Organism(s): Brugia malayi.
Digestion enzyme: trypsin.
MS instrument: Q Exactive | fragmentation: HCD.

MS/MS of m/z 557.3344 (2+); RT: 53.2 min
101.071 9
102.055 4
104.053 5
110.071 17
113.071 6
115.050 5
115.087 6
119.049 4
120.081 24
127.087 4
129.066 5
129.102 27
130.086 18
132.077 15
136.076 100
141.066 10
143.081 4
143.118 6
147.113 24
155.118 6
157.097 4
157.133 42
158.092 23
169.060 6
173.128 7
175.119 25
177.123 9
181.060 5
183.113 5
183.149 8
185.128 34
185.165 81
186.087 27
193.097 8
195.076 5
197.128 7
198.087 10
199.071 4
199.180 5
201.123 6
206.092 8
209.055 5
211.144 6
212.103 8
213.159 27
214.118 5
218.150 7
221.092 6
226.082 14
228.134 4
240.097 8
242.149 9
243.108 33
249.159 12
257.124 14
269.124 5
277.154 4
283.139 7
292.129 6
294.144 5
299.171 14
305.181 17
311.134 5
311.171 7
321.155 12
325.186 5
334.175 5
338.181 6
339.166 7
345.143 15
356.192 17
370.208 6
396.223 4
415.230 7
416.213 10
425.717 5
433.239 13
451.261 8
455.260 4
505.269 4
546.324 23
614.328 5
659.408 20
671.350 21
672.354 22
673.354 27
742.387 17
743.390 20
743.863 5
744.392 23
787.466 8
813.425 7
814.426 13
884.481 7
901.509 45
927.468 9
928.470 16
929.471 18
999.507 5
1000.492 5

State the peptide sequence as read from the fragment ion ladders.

Precursor m/z 557.3344, charge 2+, neutral mass 1112.654 Da.

We read the y series from the C-terminus, starting from water plus a proton (19.018):
y1 147.113: +128.095 = K
y2 218.150: +71.037 = A
y3 305.181: +87.031 = S
y4 433.239: +128.058 = Q
y5 546.324: +113.085 = L/I
y6 659.408: +113.084 = L/I
y7 787.466: +128.058 = Q
y8 901.509: +114.043 = N
Remainder from the last y ion to MH+: 212.15 = a gap, perhaps L/I + V

The b series goes from the N-terminus, and its starting value is a proton (1.007):
b2 213.159: +212.152 = a gap, perhaps L/I + V
b4 455.260: +242.101 = a gap, perhaps N + Q

Result: [gap 212.152]NQLLQSAK, incomplete where a mass is shown. L is written for L/I.

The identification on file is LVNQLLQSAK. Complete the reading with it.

212.152 = LV (calculated 212.152)
The whole peptide comes to 1112.655 Da, against 1112.654 measured.

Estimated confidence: confident
Annotated peaks: 185.165 is a2, 901.509 is y8, 213.159 is b2, 129.102 is y1-H2O, 147.113 is y1, 546.324 is y5, 659.408 is y6, 130.086 is y1-NH3, 305.181 is y3, 356.192 is internal NQL, 433.239 is y4, 416.213 is y4-NH3, 101.071 is imm. Q, 787.466 is y7, 451.261 is y8++, 415.230 is y4-H2O, 884.481 is y8-NH3, 218.150 is y2, 201.123 is y2-NH3, 455.260 is b4
Likely interfering peptide: LANAAGYLYR, 2+, precursor 556.30. Ions: 175.119 is y1, 185.128 is b2, 299.171 is b3, 338.181 is y2, 370.208 is b4, 614.328 is y4, 671.350 is y5, 742.387 is y6, 813.425 is y7, 927.468 is y8